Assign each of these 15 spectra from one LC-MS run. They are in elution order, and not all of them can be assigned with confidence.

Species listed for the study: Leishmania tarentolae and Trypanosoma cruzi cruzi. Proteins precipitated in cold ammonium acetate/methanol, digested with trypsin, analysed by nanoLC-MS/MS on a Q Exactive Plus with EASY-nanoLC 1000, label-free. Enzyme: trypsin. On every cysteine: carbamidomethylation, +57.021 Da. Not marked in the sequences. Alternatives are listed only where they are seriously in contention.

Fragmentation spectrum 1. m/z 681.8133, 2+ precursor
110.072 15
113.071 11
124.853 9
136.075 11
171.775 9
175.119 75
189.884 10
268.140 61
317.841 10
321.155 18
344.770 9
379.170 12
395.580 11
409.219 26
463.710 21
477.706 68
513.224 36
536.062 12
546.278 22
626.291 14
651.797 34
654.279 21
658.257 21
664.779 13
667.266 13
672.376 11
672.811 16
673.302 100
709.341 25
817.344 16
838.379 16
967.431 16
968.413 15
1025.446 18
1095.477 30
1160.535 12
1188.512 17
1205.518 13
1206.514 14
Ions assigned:
m/z 175.119: y(1)
m/z 409.219: y(3)
m/z 546.278: y(4)
m/z 709.341: y(5)
m/z 838.379: y(6)
m/z 967.431: y(7)
m/z 1095.477: y(8)
m/z 626.291: y(9)²⁺
m/z 268.140: b(2)
m/z 654.279: b(5)
m/z 817.344: b(6)
m/z 477.706: b(7)²⁺
m/z 1025.446: b(8)
m/z 513.224: b(8)²⁺
m/z 1188.512: b(9)
m/z 321.155: y(2)-NH3
m/z 379.170: b(3)-NH3
m/z 672.811: p-H2O²⁺
m/z 673.302: p-NH3²⁺
m/z 110.072: imm. H
m/z 136.075: imm. Y
Leading candidate: [-17.0265]-QRQEEYHAYR 99%
Chemical formula: C59H83N19O19
Cleavages seen: 9 of 9
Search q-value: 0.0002
Neutral mass: 1361.612 Da
Residues whose order the peaks leave open: none

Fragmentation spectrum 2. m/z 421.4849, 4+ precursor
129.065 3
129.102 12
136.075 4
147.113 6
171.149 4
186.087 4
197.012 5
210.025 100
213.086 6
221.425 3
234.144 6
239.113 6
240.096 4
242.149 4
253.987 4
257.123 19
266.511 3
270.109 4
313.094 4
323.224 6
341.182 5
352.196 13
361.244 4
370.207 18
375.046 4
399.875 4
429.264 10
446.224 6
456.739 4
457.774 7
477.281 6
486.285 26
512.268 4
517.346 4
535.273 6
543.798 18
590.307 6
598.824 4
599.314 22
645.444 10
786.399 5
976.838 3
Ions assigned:
m/z 147.113: y(1)
m/z 361.244: y(3)
m/z 517.346: y(4)
m/z 645.444: y(5)
m/z 323.224: y(5)²⁺
m/z 429.264: y(7)²⁺
m/z 457.774: y(8)²⁺
m/z 486.285: y(9)²⁺
m/z 543.798: y(10)²⁺
m/z 186.087: b(2)
m/z 257.123: b(3)
m/z 370.207: b(4)
m/z 129.102: y(1)-H2O
m/z 477.281: y(9)-H2O²⁺
m/z 598.824: y(11)-H2O²⁺
m/z 599.314: y(11)-NH3²⁺
m/z 239.113: b(3)-H2O
m/z 240.096: b(3)-NH3
m/z 352.196: b(4)-H2O
m/z 129.065: int(GA)
m/z 213.086: int(PD)
m/z 242.149: int(GAL)
m/z 270.109: int(GPD)
m/z 341.182: int(PDK)
Leading candidate: QGALVQDGGPDKRTLK 99%
Chemical formula: C71H123N23O24
Cleavages seen: 11 of 15
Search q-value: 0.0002
Neutral mass: 1681.910 Da
Residues whose order the peaks leave open: Q1-G2, V5-Q6, P10-D11, T14-L15

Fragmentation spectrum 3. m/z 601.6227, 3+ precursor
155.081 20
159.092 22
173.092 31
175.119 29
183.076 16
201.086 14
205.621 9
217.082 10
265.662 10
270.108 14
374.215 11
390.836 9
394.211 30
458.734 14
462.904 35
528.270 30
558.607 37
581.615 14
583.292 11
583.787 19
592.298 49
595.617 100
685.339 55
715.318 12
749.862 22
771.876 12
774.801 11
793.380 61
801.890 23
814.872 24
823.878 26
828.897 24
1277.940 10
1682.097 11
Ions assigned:
m/z 175.119: y(1)
m/z 374.215: y(3)
m/z 265.662: y(4)²⁺
m/z 394.211: y(6)²⁺
m/z 458.734: y(7)²⁺
m/z 801.890: y(12)²⁺
m/z 558.607: y(13)³⁺
m/z 201.086: b(2)
m/z 715.318: b(11)²⁺
m/z 814.872: b(13)²⁺
m/z 528.270: y(8)-NH3²⁺
m/z 592.298: y(9)-NH3²⁺
m/z 685.339: y(10)-NH3²⁺
m/z 749.862: y(11)-NH3²⁺
m/z 793.380: y(12)-NH3²⁺
m/z 828.897: y(13)-NH3²⁺
m/z 183.076: b(2)-H2O
m/z 270.108: b(3)-H2O
m/z 173.092: a(2)
m/z 595.617: p-H2O³⁺
m/z 217.082: int(SE)
m/z 159.092: imm. W
Leading candidate: EASEWQREQERAQR 90%
Chemical formula: C73H115N27O27
Cleavages seen: 7 of 13
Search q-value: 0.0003
Neutral mass: 1801.846 Da
Residues whose order the peaks leave open: S3-R7, Q9-E10, A12-Q13

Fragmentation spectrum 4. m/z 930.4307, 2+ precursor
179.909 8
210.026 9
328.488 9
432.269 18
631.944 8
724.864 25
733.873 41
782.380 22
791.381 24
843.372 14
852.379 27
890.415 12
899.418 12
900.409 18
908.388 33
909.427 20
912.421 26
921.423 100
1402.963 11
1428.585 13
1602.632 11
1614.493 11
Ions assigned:
m/z 432.269: y(3)
m/z 733.873: y(12)²⁺
m/z 791.381: y(13)²⁺
m/z 908.388: b(8)
m/z 1428.585: b(12)
m/z 843.372: b(14)²⁺
m/z 724.864: y(12)-H2O²⁺
m/z 782.380: y(13)-H2O²⁺
m/z 921.423: p-H2O²⁺
Leading candidate: YDDVRSGDIYEDRTR 90%
Chemical formula: C77H118N24O30
Cleavages seen: 5 of 14
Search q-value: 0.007
Neutral mass: 1858.847 Da
Residues whose order the peaks leave open: Y1-D2, V4-D8, I9-D12, R13-T14

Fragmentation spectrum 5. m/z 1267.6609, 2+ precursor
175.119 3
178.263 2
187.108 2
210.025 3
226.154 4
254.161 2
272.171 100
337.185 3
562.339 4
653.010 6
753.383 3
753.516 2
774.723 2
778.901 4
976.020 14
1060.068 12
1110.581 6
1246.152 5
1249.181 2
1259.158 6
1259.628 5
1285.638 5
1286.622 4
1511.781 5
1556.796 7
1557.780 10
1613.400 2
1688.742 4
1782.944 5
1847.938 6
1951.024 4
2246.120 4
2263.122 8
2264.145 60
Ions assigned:
m/z 175.119: y(1)
m/z 272.171: y(2)
m/z 1556.796: y(15)
m/z 778.901: y(15)²⁺
m/z 187.108: b(2)
m/z 753.383: b(8)
m/z 2263.122: b(23)
m/z 254.161: y(2)-H2O
m/z 2246.120: b(23)-NH3
m/z 1259.158: p-NH3²⁺
m/z 226.154: int(PK)
m/z 337.185: int(PAPA)
m/z 562.339: int(PAPAPK)
Leading candidate: SVETPAPAPKPPQVVTTTTTGSDPR 60%
Neutral mass: 2533.307 Da

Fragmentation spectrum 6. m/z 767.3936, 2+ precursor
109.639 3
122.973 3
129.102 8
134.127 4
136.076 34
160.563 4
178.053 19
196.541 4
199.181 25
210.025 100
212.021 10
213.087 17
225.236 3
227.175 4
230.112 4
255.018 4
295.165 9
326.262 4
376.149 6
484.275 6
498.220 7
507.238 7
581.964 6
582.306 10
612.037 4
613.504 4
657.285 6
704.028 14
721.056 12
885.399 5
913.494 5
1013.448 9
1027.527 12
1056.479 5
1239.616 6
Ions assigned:
m/z 295.165: y(2)
m/z 507.238: y(4)
m/z 227.175: b(2)
m/z 484.275: b(4)
m/z 913.494: b(8)
m/z 1027.527: b(9)
m/z 1239.616: b(11)
m/z 199.181: a(2)
m/z 376.149: int(PDY)
m/z 136.076: imm. Y
Leading candidate: LIQEVKDSNPDYI 90%
Chemical formula: C68H108N16O24
Cleavages seen: 5 of 12
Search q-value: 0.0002
Neutral mass: 1532.773 Da
Residues whose order the peaks leave open: Q3-E4, V5-S8, P10-D11, Y12-I13

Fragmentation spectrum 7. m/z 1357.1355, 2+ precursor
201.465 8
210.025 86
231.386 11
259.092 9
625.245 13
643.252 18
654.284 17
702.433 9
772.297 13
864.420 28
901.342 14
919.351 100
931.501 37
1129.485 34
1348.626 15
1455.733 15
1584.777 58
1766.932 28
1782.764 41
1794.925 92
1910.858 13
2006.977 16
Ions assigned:
m/z 919.351: y(8)
m/z 1129.485: y(10)
m/z 1782.764: y(16)
m/z 1910.858: y(17)
m/z 931.501: b(9)
m/z 1455.733: b(14)
m/z 1584.777: b(15)
m/z 1794.925: b(17)
m/z 2006.977: b(19)
m/z 259.092: y(2)-H2O
m/z 901.342: y(8)-H2O
m/z 1348.626: p-NH3²⁺
m/z 643.252: int(PDATEE)
m/z 654.284: int(PPSGWE)
Leading candidate: VLCSSGAKKPPSGWEPIPDATEEEE 90%
Chemical formula: C117H181N29O43S
Cleavages seen: 6 of 24
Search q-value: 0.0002
Neutral mass: 2712.256 Da
Residues whose order the peaks leave open: V1-K8, P10-W14, P16-I17, P18-D19, A20-E25

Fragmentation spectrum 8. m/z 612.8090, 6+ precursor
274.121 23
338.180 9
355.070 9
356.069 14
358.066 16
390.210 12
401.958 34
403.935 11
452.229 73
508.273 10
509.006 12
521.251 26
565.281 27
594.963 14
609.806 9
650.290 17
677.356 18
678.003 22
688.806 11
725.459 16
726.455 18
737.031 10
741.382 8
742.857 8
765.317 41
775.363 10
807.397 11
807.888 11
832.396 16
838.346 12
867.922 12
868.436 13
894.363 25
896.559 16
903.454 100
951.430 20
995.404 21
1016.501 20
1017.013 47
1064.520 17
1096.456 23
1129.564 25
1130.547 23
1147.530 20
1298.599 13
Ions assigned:
m/z 677.356: y(6)
m/z 903.454: y(8)
m/z 452.229: y(8)²⁺
m/z 1147.530: y(10)
m/z 742.857: y(13)²⁺
m/z 867.922: y(15)²⁺
m/z 1016.501: y(18)²⁺
m/z 678.003: y(18)³⁺
m/z 741.382: b(6)
m/z 1298.599: b(11)
m/z 609.806: p-H2O⁶⁺
m/z 338.180: int(TVH)
Leading candidate: AYLQQHPMDTLITQPTVHITHVEDPESGRETK 90%
Chemical formula: C159H251N45O53S
Cleavages seen: 8 of 31
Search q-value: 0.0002
Neutral mass: 3670.810 Da
Residues whose order the peaks leave open: A1-H6, P7-L11, I12-Q14, P15-V17, H18-I19, T20-V22, E23-D24, P25-E26, S27-K32

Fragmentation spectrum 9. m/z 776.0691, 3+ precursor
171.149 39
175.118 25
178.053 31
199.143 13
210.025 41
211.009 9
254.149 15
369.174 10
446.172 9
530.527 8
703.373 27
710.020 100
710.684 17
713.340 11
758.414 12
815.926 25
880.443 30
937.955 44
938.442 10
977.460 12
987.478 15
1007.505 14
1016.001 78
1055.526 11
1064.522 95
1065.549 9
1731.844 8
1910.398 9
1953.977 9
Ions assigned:
m/z 175.118: y(1)
m/z 703.373: y(6)
m/z 758.414: y(13)²⁺
m/z 815.926: y(14)²⁺
m/z 880.443: y(15)²⁺
m/z 937.955: y(16)²⁺
m/z 987.478: y(17)²⁺
m/z 1016.001: y(18)²⁺
m/z 1064.522: y(19)²⁺
m/z 710.020: y(19)³⁺
m/z 199.143: b(2)
m/z 1055.526: y(19)-H2O²⁺
m/z 171.149: a(2)
m/z 254.149: int(VPG)
m/z 369.174: int(PGVD)
Leading candidate: VVPGVDEDELLRVSDKEGVDR 90%
Chemical formula: C98H164N28O37
Cleavages seen: 9 of 20
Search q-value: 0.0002
Neutral mass: 2325.185 Da
Residues whose order the peaks leave open: E9-D15, K16-D20

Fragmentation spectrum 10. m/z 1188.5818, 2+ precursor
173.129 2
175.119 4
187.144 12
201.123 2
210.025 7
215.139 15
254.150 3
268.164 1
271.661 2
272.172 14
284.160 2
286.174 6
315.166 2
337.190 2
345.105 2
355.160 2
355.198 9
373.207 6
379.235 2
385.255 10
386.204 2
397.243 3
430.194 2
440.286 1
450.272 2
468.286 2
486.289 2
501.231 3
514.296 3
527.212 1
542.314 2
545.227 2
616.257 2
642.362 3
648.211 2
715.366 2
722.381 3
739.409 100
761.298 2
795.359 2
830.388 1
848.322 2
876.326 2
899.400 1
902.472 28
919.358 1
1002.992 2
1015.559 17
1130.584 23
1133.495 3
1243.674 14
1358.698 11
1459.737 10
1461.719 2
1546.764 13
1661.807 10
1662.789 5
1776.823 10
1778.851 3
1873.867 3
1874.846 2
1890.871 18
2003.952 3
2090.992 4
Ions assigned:
m/z 175.119: y(1)
m/z 272.172: y(2)
m/z 385.255: y(3)
m/z 514.296: y(4)
m/z 642.362: y(5)
m/z 739.409: y(6)
m/z 902.472: y(7)
m/z 1015.559: y(8)
m/z 1130.584: y(9)
m/z 1243.674: y(10)
m/z 1358.698: y(11)
m/z 1459.737: y(12)
m/z 1546.764: y(13)
m/z 1661.807: y(14)
m/z 1776.823: y(15)
m/z 1890.871: y(16)
m/z 2003.952: y(17)
m/z 2090.992: y(18)
m/z 215.139: b(2)
m/z 286.174: b(3)
m/z 373.207: b(4)
m/z 486.289: b(5)
m/z 715.366: b(7)
m/z 830.388: b(8)
m/z 1133.495: b(11)
m/z 722.381: y(6)-NH3
m/z 1873.867: y(16)-NH3
m/z 268.164: b(3)-H2O
m/z 355.198: b(4)-H2O
m/z 468.286: b(5)-H2O
m/z 899.400: b(9)-H2O
m/z 187.144: a(2)
m/z 173.129: int(SL-CO)
m/z 201.123: int(SL)
m/z 315.166: int(SLN)
m/z 345.105: int(NDD)
m/z 355.160: int(PQE)
m/z 386.204: int(ASLN)
m/z 430.194: int(SLND)
Leading candidate: TLASLNDDSTDIDLYPQELPR 99%
Chemical formula: C102H162N26O39
Cleavages seen: 19 of 20
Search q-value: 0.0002
Neutral mass: 2375.149 Da
Residues whose order the peaks leave open: T1-L2

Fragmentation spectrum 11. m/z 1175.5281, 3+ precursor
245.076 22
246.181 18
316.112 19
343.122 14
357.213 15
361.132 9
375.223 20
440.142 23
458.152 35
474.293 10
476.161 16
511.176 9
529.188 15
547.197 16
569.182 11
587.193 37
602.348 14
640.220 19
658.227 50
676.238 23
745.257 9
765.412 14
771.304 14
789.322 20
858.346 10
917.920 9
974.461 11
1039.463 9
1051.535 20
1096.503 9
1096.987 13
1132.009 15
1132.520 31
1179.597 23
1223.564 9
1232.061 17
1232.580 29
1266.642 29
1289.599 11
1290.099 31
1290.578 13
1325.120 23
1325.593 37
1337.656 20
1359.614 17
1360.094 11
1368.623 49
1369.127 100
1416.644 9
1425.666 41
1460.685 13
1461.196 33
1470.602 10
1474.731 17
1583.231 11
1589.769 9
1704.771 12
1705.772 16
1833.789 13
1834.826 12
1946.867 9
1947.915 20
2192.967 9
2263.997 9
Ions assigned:
m/z 246.181: y(2)
m/z 375.223: y(3)
m/z 474.293: y(4)
m/z 602.348: y(5)
m/z 765.412: y(6)
m/z 1051.535: y(9)
m/z 1179.597: y(11)
m/z 1266.642: y(12)
m/z 1337.656: y(13)
m/z 1474.731: y(14)
m/z 1589.769: y(15)
m/z 1704.771: y(16)
m/z 1833.789: y(17)
m/z 1039.463: y(19)²⁺
m/z 1096.503: y(20)²⁺
m/z 1132.009: y(21)²⁺
m/z 1232.061: y(23)²⁺
m/z 1289.599: y(24)²⁺
m/z 1325.120: y(25)²⁺
m/z 1368.623: y(26)²⁺
m/z 1460.685: y(28)²⁺
m/z 361.132: b(4)
m/z 476.161: b(5)
m/z 676.238: b(7)
m/z 789.322: b(8)
m/z 357.213: y(3)-H2O
m/z 1223.564: y(23)-NH3²⁺
m/z 1359.614: y(26)-H2O²⁺
m/z 1360.094: y(26)-NH3²⁺
m/z 1416.644: y(27)-NH3²⁺
m/z 343.122: b(4)-H2O
m/z 458.152: b(5)-H2O
m/z 587.193: b(6)-H2O
m/z 658.227: b(7)-H2O
m/z 771.304: b(8)-H2O
m/z 858.346: b(9)-H2O
m/z 245.076: int(DE)
m/z 316.112: int(DEA)
m/z 1132.520: y(21)²⁺ 13C
m/z 1290.099: y(24)²⁺ 13C
m/z 1369.127: y(26)²⁺ 13C
m/z 1461.196: y(28)²⁺ 13C
m/z 1705.772: y(16) 13C
Leading candidate: ESGSDEALSADSLANMLEDDHASGAGTQYQVEVK 99%
Chemical formula: C144H226N40O61S
Cleavages seen: 24 of 33
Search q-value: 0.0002
Neutral mass: 3523.562 Da
Residues whose order the peaks leave open: E1-S4, S12-L13, M16-L17, G24-A25, G26-Q28, V33-K34

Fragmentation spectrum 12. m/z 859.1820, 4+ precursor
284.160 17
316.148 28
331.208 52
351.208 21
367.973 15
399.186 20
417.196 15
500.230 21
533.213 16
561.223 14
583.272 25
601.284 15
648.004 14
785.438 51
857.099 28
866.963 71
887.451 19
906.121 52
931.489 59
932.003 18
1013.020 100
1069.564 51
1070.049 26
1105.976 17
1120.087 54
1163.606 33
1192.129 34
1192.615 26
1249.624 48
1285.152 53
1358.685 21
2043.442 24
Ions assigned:
m/z 331.208: y(3)
m/z 351.208: y(6)²⁺
m/z 785.438: y(14)²⁺
m/z 866.963: y(15)²⁺
m/z 931.489: y(16)²⁺
m/z 1013.020: y(17)²⁺
m/z 1069.564: y(18)²⁺
m/z 1120.087: y(19)²⁺
m/z 1163.606: y(20)²⁺
m/z 1249.624: y(22)²⁺
m/z 1285.152: y(23)²⁺
m/z 857.099: y(23)³⁺
m/z 1358.685: y(24)²⁺
m/z 906.121: y(24)³⁺
m/z 316.148: b(3)
m/z 417.196: b(4)
m/z 399.186: b(4)-H2O
m/z 500.230: b(5)-H2O
m/z 601.284: b(6)-H2O
Leading candidate: SDLTTTVFADGSTLYEYPNKTSILDRVDGVR 99%
Chemical formula: C150H237N39O53
Cleavages seen: 14 of 30
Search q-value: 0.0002
Neutral mass: 3432.699 Da
Residues whose order the peaks leave open: S1-L3, T5-V7, D10-G11, P18-D25, R26-D28, G29-R31

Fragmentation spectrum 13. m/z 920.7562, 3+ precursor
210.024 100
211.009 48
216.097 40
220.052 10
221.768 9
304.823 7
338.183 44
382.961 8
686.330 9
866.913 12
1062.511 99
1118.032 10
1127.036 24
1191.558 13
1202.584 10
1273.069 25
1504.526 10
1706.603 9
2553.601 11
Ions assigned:
m/z 338.183: y(2)
m/z 686.330: y(11)²⁺
m/z 866.913: y(14)²⁺
m/z 1062.511: y(17)²⁺
m/z 1127.036: y(18)²⁺
m/z 1191.558: y(19)²⁺
m/z 1273.069: y(20)²⁺
m/z 216.097: b(2)
m/z 1118.032: y(18)-H2O²⁺
Leading candidate: TNYEEPFFFVDFEESKAARDYR 90%
Chemical formula: C127H174N30O40
Cleavages seen: 7 of 21
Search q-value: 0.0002
Neutral mass: 2759.247 Da
Residues whose order the peaks leave open: T1-N2, P6-F8, F9-D11, F12-D20, Y21-R22

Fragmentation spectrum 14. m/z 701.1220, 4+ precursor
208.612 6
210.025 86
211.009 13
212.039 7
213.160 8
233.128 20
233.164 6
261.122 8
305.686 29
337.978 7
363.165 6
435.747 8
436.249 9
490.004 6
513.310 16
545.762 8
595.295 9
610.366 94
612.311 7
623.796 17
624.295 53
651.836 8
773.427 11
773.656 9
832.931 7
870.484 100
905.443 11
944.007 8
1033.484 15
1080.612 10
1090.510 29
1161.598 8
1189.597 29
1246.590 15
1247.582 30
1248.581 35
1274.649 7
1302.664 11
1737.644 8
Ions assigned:
m/z 513.310: y(4)
m/z 610.366: y(5)
m/z 305.686: y(5)²⁺
m/z 773.427: y(6)
m/z 870.484: y(7)
m/z 435.747: y(7)²⁺
m/z 1080.612: y(9)
m/z 905.443: b(7)
m/z 1033.484: b(8)
m/z 1090.510: b(9)
m/z 545.762: b(9)²⁺
m/z 1189.597: b(10)
m/z 595.295: b(10)²⁺
m/z 1302.664: b(11)
m/z 651.836: b(11)²⁺
m/z 832.931: b(15)²⁺
m/z 213.160: int(VL)
m/z 233.128: int(PY-CO)
m/z 261.122: int(PY)
m/z 363.165: int(FGAS)
Leading candidate: VYDREELQGVLFGASGPLPYPPLQR 90%
Chemical formula: C129H197N33O37
Cleavages seen: 11 of 24
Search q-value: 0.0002
Neutral mass: 2800.459 Da
Residues whose order the peaks leave open: V1-L7, F12-S15, P17-L18, P22-R25

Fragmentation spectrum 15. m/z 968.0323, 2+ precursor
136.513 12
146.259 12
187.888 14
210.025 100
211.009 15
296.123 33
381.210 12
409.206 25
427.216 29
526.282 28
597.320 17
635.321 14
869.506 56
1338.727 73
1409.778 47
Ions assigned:
m/z 869.506: y(8)
m/z 1338.727: y(12)
m/z 1409.778: y(13)
m/z 427.216: b(4)
m/z 526.282: b(5)
m/z 597.320: b(6)
m/z 296.123: b(3)-H2O
m/z 409.206: b(4)-H2O
Leading candidate: DPTLVAPSWVPVLENLGK 60%
Neutral mass: 1934.050 Da